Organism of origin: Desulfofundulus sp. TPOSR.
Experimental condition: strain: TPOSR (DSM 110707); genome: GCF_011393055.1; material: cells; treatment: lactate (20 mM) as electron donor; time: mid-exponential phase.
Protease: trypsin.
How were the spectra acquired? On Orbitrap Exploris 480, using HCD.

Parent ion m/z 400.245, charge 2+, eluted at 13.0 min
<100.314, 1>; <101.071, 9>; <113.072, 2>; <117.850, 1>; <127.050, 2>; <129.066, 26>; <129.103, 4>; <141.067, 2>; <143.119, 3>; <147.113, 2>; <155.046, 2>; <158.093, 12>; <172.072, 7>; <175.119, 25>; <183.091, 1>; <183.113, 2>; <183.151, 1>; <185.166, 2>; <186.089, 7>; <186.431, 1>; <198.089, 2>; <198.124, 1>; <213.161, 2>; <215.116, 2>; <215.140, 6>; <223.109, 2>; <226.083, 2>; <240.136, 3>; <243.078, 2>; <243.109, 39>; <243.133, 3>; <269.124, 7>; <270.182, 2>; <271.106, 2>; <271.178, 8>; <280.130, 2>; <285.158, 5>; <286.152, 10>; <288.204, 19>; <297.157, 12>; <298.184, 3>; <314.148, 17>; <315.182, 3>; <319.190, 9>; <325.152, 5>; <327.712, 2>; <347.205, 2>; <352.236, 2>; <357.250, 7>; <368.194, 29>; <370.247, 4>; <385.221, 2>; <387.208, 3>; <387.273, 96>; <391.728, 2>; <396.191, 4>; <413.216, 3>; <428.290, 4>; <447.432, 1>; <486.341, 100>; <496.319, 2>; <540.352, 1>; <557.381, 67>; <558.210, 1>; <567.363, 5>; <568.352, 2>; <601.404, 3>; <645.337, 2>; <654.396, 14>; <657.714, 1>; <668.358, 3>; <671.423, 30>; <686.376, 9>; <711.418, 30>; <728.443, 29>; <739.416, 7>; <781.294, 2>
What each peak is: y1 +R = 175.119, y2 +L = 288.204, y3 +V = 387.273, y4 +V = 486.341, y5 +A = 557.381, y6 +N = 671.423, y7 +G = 728.443, b2 +AG = 129.066, b3 +N = 243.109, b4 +A = 314.148, b5 +V = 413.216, y1-NH3 = 158.093, y2-NH3 = 271.178, y3-NH3 = 370.247, y5-NH3 = 540.352, y6-NH3 = 654.396, y7-NH3 = 711.418, b3-NH3 = 226.083, b5-NH3 = 396.191, a2 = 101.071, a3 = 215.116, a4 = 286.152, a5 = 385.221, precursor-NH3++ = 391.728, internal GN = 172.072, internal VL-CO = 185.166, internal NA = 186.089, internal VL = 213.161, internal AVV = 270.182, internal NAV = 285.158
Putative IDs:
  AGNAVVLR	high, 99%
Modified residues: none | Molecular formula: C34H62N12O10 | Calculated mass: 798.4712 Da | Cleavages seen: 7 of 7 | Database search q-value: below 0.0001 | Protein match: Gamma-glutamyl phosphate reductase (proA, A0A1M6FHS5) | Location: 143-150 | Order taken from the database: none